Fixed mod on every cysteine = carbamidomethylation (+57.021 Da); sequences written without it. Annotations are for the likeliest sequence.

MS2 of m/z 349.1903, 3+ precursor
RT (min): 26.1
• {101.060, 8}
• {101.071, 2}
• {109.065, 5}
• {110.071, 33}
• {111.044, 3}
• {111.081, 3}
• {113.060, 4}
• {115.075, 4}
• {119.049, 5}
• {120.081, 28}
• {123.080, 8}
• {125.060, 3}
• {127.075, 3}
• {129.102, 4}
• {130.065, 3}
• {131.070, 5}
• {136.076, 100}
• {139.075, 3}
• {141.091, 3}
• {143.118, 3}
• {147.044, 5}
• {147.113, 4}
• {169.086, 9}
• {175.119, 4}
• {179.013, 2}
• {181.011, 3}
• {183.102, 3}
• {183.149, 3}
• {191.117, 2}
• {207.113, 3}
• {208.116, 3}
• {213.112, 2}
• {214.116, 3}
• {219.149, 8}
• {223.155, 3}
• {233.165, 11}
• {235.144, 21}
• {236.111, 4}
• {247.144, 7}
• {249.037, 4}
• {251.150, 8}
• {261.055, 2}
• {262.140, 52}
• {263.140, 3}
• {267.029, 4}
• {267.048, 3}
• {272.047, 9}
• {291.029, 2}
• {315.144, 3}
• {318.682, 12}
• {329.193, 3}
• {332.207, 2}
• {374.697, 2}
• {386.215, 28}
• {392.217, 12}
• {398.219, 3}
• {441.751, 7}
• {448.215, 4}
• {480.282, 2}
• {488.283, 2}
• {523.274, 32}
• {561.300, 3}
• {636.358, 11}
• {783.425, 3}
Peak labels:
175.119 → y(1) +R
329.193 → y(3) +GP
386.215 → y(4) +G
523.274 → y(5) +H
262.140 → y(5) 2+
636.358 → y(6) +I
318.682 → y(6) 2+
783.425 → y(7) +F
392.217 → y(7) 2+
441.751 → y(8) 2+ +V
263.140 → b(2) +YV
235.144 → a(2)
219.149 → int. VF-CO
223.155 → int. IH-CO
247.144 → int. VF
251.150 → int. IH
398.219 → int. FIH
110.071 → immonium H
120.081 → immonium F
136.076 → immonium Y
Rank 1: YVFIHGGPR
Match confidence: almost certain
Molecular formula: C50H72N14O11; Neutral mass: 1044.549 Da

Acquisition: Peptides were generated by digestion with trypsin. Spectra from Orbitrap Exploris 480, fragmentation method HCD.